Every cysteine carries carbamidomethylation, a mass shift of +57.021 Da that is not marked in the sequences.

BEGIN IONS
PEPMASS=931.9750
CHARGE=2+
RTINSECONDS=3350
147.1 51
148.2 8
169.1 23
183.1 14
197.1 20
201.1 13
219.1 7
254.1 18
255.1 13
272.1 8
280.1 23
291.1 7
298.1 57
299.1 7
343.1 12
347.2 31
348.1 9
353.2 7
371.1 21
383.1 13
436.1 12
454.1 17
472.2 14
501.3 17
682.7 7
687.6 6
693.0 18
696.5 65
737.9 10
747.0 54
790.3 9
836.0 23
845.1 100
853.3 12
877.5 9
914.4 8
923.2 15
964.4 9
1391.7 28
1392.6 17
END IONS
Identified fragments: 147.1 -> y1, 254.1 -> b3-H2O, 272.1 -> b3, 343.1 -> a4, 353.2 -> b4-H2O, 371.1 -> b4, 454.1 -> b5-H2O, 472.2 -> b5, 501.3 -> y4, 687.6 -> y14-H2O++, 696.5 -> y14++, 737.9 -> y15-H2O++, 747.0 -> y15++, 790.3 -> y7, 836.0 -> y17-H2O++, 845.1 -> y17++, 877.5 -> y8, 923.2 -> precursor-H2O++, 964.4 -> y9, 1391.7 -> y14, 1392.6 -> y14 13C
Proposed peptide: SSPVTPTAASSSSTTPTRK
Match probability: 99%
Also possible: none found
Molecular formula: C76H131N23O31
Calculated mass: 1861.9381 Da
Error: -1.4 ppm
Cleavages seen: 9 of 18
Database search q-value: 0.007
Neutral mass: 1861.935 Da

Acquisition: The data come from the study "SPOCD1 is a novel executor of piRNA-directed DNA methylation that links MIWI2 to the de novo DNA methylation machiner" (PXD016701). Source organism: Mus musculus. Sample details: material: foetal testis; time: embryonic day 16.5; genotype: Spocd1 HA-tagged (Spocd1HA/+); treatment: benzonase; extract: anti-HA immunoprecipitation. Digestion of the proteins employed trypsin. Note that the data were acquired on Orbitrap Fusion Lumos with HCD fragmentation. The fragment scans are low resolution (about ±0.5 m/z).